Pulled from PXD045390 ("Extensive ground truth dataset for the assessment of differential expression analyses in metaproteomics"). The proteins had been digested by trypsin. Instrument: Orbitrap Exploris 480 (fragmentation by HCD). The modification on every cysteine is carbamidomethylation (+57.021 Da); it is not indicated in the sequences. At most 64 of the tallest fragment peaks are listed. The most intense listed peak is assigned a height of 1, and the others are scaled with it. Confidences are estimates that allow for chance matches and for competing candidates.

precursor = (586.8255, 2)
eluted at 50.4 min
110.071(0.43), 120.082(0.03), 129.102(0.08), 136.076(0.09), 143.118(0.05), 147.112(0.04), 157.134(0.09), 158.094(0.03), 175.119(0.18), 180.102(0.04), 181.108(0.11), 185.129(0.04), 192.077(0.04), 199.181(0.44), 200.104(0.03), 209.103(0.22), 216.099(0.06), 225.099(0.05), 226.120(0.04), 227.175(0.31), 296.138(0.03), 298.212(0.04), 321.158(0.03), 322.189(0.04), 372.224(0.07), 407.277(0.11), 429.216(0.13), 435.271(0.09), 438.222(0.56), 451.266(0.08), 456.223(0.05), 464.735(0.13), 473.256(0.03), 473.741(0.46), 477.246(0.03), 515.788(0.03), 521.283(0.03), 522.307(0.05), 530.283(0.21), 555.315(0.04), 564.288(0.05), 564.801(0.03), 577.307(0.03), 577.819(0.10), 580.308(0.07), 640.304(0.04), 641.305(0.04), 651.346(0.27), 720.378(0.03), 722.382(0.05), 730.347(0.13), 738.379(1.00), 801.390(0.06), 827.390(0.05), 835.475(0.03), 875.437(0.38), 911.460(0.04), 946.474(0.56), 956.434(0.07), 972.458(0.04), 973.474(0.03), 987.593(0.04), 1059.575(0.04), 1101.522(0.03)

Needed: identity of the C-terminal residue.
Arginine, i.e. R.

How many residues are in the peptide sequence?
10 amino acid residues.

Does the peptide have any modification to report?
Nope.

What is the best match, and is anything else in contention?
LLAHSAELYR
Probability: 99%
Competing matches: none

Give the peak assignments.
175.119 = y1+, 451.266 = y3+, 580.308 = y4+, 651.346 = y5+, 738.379 = y6+, 875.437 = y7+, 438.222 = y7++, 946.474 = y8+, 473.741 = y8++, 530.283 = y9++, 227.175 = b2+, 298.212 = b3+, 435.271 = b4+, 522.307 = b5+, 722.382 = b7+, 835.475 = b8+, 158.094 = y1-NH3+, 321.158 = y2-NH3+, 429.216 = y7-H2O++, 464.735 = y8-H2O++, 521.283 = y9-H2O++, 199.181 = a2+, 407.277 = a4+, 577.819 = parent-H2O++, 157.134 = int LA-CO, 181.108 = int AH-CO, 185.129 = int LA, 209.103 = int AH, 225.099 = int HS, 322.189 = int LAH, 110.071 = H immonium, 136.076 = Y immonium